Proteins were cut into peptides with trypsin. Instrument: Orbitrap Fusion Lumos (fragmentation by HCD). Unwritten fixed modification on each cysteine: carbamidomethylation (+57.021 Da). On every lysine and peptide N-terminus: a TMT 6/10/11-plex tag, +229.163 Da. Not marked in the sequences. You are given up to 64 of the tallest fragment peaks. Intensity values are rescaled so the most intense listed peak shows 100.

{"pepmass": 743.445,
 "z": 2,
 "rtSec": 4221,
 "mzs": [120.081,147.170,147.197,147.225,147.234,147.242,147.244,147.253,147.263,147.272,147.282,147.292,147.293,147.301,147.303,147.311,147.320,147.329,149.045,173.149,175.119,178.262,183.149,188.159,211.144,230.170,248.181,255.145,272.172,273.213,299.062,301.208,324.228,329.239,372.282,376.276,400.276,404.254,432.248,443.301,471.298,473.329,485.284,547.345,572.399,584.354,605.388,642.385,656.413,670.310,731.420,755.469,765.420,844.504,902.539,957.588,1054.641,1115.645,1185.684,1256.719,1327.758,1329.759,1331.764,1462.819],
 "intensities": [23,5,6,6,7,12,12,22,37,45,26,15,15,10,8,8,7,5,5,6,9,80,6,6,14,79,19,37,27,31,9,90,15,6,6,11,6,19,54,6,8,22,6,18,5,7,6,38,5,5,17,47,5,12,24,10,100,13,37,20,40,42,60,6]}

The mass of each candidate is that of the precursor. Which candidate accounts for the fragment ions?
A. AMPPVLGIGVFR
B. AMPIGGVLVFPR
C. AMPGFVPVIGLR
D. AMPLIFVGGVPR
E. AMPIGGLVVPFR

AMPLIFVGGVPR, candidate D.

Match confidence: 0.99
Fragment annotation: 1054.64 y10+, 301.21 b1+, 230.17 whole tag, 432.25 b2+, 755.47 b5+, 642.39 b4+, 255.15 y2-NH3+, 1185.68 y11+, 273.21 a1+, 272.17 y2+, 902.54 b6+, 120.08 F immonium, 404.25 a2+, 731.42 y7+, 324.23 internal PLI, 211.14 internal PL, 1115.65 b9+, 844.50 y8+, 957.59 y9+, 175.12 y1+, 471.30 internal PLIF, 584.35 y6+, 485.28 y5+, 183.15 internal PL-CO